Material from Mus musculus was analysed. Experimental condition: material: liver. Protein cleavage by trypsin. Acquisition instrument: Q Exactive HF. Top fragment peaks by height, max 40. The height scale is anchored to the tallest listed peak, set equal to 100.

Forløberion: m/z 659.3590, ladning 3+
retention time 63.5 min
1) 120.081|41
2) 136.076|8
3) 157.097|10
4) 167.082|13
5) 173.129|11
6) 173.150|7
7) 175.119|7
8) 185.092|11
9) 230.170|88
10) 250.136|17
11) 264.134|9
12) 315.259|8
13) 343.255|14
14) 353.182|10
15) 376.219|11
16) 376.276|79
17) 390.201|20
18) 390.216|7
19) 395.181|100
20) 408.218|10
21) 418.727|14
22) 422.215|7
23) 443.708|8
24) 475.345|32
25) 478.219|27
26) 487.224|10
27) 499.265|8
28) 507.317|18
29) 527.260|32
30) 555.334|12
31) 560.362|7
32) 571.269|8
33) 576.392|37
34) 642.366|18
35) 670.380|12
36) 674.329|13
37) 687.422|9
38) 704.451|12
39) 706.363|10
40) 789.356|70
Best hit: (tmt)-C(cam)HFDPSVSLQTVK(tmt), almost certain, 99%
Mods: a TMT 6/10/11-plex tag on the N-terminus, carbamidomethylation on C1 and a TMT 6/10/11-plex tag on K13
Molecular formula: C82[13C]8H144N20[15N]2O25S
Calculated mass: 1975.0603 Da
Protein match: Betaine--homocysteine S-methyltransferase 1 (Bhmt, O35490)
Protein's organism: Mus musculus
Precursor neutral mass: 1975.055 Da
Order taken from the database: V7-L9
Identified fragments:
imm F	120.081
internal-PS-CO	157.097
internal-PS-H2O	167.082
internal-PS	185.092
tag ion	230.170
b2(2+)	264.134
y1	376.276
b1	390.201
b4(2+)	395.181
b5(2+)	443.708
y2	475.345
b6-H2O(2+)	478.219
b6(2+)	487.224
a2	499.265
b2	527.260
b8-H2O(2+)	571.269
y3	576.392
b3	674.329
y4-NH3	687.422
y4	704.451
b4	789.356